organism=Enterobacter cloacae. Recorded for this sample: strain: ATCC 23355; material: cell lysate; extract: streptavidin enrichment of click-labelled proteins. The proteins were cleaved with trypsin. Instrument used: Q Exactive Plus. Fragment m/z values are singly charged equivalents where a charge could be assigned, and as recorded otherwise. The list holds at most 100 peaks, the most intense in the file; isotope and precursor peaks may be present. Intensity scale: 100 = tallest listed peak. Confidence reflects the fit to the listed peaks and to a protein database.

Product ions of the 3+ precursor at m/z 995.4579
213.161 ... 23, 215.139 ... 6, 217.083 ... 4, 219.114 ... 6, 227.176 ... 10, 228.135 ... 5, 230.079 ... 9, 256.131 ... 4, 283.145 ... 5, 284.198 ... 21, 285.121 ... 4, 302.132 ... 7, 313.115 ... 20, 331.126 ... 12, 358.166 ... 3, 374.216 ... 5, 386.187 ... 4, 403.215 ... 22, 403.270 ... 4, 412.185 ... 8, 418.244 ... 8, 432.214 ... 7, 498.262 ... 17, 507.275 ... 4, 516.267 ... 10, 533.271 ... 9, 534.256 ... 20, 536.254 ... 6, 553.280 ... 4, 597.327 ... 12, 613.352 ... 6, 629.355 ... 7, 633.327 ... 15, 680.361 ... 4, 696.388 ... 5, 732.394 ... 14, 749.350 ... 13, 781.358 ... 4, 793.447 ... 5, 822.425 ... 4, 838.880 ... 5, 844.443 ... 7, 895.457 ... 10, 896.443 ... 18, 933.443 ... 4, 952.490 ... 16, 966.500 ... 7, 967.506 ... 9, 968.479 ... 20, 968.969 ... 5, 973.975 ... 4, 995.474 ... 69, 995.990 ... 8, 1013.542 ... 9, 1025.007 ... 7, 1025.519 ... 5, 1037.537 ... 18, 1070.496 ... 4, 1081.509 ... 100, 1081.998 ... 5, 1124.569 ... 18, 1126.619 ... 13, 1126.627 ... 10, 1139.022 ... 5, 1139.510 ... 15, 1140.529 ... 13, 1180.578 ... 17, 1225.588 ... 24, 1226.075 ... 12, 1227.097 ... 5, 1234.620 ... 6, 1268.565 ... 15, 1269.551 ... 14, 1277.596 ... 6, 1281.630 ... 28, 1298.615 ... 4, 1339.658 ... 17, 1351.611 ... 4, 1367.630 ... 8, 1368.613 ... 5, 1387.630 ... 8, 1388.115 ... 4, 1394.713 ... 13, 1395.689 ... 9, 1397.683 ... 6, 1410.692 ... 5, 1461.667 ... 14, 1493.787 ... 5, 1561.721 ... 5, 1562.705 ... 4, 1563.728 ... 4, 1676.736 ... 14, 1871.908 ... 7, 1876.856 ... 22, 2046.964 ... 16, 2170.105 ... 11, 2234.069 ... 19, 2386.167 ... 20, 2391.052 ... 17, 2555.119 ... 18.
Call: LVAFYDDNGISIDGHVEGWFTDDTAAR
Probability: 99%
Elemental formula: C133H190N34O45; Intensity explained: 17%; Observed mass: 2983.352 Da; Residues the ladder does not order: L1-V2, F4-Y5, D6-N8, G9-I10, S11-I12, G14-H15, G18-F20, T21-D22, T24-R27
Fragment assignments:
| m/z | ion |
|---|---|
| 418.244 | y4 |
| 533.271 | y5 +D |
| 749.350 | y7 +TD |
| 1139.510 | y10 +GWF |
| 1268.565 | y11 +E |
| 1367.630 | y12 +V |
| 1561.721 | y14 +GH |
| 781.358 | y14^2+ |
| 1676.736 | y15 +D |
| 838.880 | y15^2+ |
| 1876.856 | y17 +SI |
| 2046.964 | y19 +GI |
| 2391.052 | y22 +DDN |
| 213.161 | b2 +LV |
| 284.198 | b3 +A |